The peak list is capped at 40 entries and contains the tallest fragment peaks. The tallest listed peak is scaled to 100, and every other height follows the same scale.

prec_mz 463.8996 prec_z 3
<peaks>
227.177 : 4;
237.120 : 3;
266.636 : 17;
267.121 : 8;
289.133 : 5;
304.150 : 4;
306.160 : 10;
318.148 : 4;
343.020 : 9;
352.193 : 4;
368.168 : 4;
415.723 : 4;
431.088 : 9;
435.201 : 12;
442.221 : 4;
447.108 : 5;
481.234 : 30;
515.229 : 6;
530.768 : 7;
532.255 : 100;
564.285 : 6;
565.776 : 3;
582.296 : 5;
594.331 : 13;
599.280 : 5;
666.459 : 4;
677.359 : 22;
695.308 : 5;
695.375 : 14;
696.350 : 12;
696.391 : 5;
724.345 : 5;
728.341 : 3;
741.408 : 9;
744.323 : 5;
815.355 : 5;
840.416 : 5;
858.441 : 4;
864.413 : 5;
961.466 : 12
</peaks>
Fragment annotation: y(4)(2+) 266.636 | y(2)-17 289.133 | y(2) 306.160 | b(3) 352.193 | y(3) 435.201 | b(4) 481.234 | y(4)-17 515.229 | y(4) 532.255 | b(5) 594.331 | b(10)-18(2+) 599.280 | b(6)-18 677.359 | y(5) 695.308 | b(6) 695.375 | b(7)-18 840.416 | b(7) 858.441
Peptide candidates: {"LTHELTYPEMR": "firm, 99%"}
PTMs: none
Calculated monoisotopic mass: 1388.6758 Da
Error: +0.8 ppm
Bonds covered: 7 of 10
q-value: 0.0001
Neutral mass: 1388.677 Da

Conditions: Taxon: Oncorhynchus mykiss. Rainbow trout were bath-exposed to Yersinia ruckeri biotype 1 (CSF007-82) or biotype 2 (A7959-11), or mock-exposed to sterile broth, and the posterior intestinal mucosa was sampled to profile proteome changes. Pools of three fish form three biological replicates per group; these runs are the information-dependent acquisition runs at 3 days post exposure. Conditions of this sample: material: posterior intestinal mucosa; treatment: mock exposure (sterile tryptic soya broth); time: 3 days post exposure; extract: FASP tryptic digest. Peptides were produced with trypsin as the protease. Spectra were acquired on TripleTOF 5600.